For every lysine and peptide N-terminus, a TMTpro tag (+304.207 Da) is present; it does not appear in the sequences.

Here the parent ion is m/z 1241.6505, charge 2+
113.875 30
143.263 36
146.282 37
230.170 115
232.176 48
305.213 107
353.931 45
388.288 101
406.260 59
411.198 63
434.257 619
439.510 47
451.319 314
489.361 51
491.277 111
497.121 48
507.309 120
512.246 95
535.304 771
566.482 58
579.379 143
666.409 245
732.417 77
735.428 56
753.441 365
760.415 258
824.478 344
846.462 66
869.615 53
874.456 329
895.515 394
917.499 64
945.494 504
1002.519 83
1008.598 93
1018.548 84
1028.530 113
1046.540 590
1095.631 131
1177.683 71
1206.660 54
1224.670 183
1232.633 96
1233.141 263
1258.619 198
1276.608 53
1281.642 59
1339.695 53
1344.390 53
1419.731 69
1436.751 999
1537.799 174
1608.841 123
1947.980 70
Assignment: ETPQNATPN[Deamidated]ESLAASSQK (prob. 0.99)
Modifications: deamidation on N9 | Formula: C92[13C]14H174N24[15N]4O39 | Precursor mass error: +0.8 ppm | Share of listed intensity explained: 88% | Protein match: Nascent polypeptide-associated complex subunit alpha, muscle-specific form (Naca, P70670) | Protein positions: 1105-1122
Peak identities: 1436.75 [y11]; 535.30 [b2]; 434.26 [b1]; 1046.54 [b7]; 945.49 [b6]; 895.52 [y6]; 753.44 [y4]; 824.48 [y5]; 874.46 [b5]; 451.32 [y1]; 1233.14 [precursor-NH3++]; 760.42 [b4]; 666.41 [y3]; 1258.62 [b9]; 1224.67 [y9]; 1537.80 [y12]; 579.38 [y2]; 1095.63 [y8]; 1608.84 [y13]; 507.31 [a2]; 1028.53 [b7-H2O]; 305.21 [tag ion]; 1232.63 [precursor-H2O++]; 512.25 [internal PQNAT]; 1008.60 [y7]; 1018.55 [a7]; 732.42 [a4]; 1947.98 [y16]; 1419.73 [y11-NH3]; 846.46 [a5]; 917.50 [a6]; 411.20 [internal PQNA]; 406.26 [a1]; 735.43 [y4-H2O]; 1206.66 [y9-H2O]; 1339.70 [y10]

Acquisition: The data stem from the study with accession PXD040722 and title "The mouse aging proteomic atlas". This sample is of Mus musculus origin. The peptides result from digestion with trypsin. Measurements were performed with Orbitrap Fusion Lumos as the instrument.